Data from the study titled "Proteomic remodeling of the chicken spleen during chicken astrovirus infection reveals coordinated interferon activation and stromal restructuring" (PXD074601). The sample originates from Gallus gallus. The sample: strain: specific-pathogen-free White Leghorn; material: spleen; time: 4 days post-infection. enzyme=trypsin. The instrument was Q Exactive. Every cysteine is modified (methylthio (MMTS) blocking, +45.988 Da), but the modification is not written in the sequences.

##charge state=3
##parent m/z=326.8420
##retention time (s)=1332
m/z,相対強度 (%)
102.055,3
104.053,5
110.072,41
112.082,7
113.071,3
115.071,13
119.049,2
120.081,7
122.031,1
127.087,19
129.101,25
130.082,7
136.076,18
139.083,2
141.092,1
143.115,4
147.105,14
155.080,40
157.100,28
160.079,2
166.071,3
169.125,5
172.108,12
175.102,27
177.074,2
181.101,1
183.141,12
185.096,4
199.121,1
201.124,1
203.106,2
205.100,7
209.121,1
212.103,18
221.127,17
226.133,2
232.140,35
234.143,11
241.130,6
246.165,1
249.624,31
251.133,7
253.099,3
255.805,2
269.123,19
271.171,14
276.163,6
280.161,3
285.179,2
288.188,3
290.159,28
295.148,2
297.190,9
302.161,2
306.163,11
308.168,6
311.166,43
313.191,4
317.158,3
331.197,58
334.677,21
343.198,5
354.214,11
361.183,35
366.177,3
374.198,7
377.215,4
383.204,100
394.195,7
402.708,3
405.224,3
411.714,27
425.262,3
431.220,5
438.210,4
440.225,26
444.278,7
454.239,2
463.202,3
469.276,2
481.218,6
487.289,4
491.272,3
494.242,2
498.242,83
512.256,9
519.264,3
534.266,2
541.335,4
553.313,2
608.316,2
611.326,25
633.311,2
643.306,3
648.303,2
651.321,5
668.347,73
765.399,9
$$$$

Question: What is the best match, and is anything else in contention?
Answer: VGGPGLHEGR (prob. 99%)

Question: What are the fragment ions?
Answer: imm(E) (102.055), imm(H) (110.072), internal-GP-CO (127.087), a2 (129.101), internal-GP (155.080), b2 (157.100), internal-GGP (212.103), y2 (232.140), y4 2+ (249.624), y7 3+ (255.805), internal-GGPG (269.123), y5 2+ (306.163), y6 2+ (334.677), y3 (361.183), y7 2+ (383.204), internal-PGLH (405.224), y8 2+ (411.714), y9-H2O 2+ (431.220), y9 2+ (440.225), y4-NH3 (481.218), y4 (498.242), internal-PGLHE (534.266), y5 (611.326), y6-NH3 (651.321), y6 (668.347), y7 (765.399)